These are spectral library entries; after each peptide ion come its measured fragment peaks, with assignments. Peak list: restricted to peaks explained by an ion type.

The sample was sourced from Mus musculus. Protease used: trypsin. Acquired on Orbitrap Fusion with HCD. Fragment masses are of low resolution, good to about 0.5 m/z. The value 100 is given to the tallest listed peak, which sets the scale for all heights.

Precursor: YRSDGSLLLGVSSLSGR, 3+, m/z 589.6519
157.1	4	y1-H2O
175.1	6	y1
232.2	6	y2
319.2	15	y3
432.4	19	y4
433.4	8	y4 13C
446.9	11	b8 2+
503.5	5	b9 2+
519.3	31	y5
520.3	9	y5 13C
531.9	6	b10 2+
606.4	78	y6
607.3	24	y6 13C
666.4	11	b6
667.4	4	b6 13C
705.4	21	y7
762.5	100	y8
763.4	43	y8 13C
779.4	65	b7
780.4	28	b7 13C
864.5	13	a8
875.5	30	y9
876.5	11	y9 13C
892.5	75	b8
893.5	40	b8 13C
1005.6	11	b9
1006.5	5	b9 13C
1062.6	30	b10
1063.5	22	b10 13C
Match confidence: 99%

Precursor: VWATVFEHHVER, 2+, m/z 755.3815
159.1	17	immonium W
175.1	22	y1
258.2	44	a2
286.2	68	b2
304.2	13	y2
357.2	21	b3
403.3	15	y3
440.3	29	b4-H2O
458.3	14	b4
477.4	15	y7 2+
539.5	12	b5-H2O
540.4	34	y4
577.5	34	y9 2+
604.0	12	b10 2+ or y10-H2O 2+
613.0	55	y10 2+
677.4	37	y5
678.3	14	y5 13C
705.9	31	y11 2+
746.7	41	p-H2O 2+
806.4	34	y6
807.4	11	y6 13C
953.5	100	y7
954.5	47	y7 13C
1052.6	42	y8
1053.6	19	y8 13C
1153.6	51	y9
1154.6	31	y9 13C
1224.7	98	y10
1225.7	49	y10 13C
Match confidence: 99%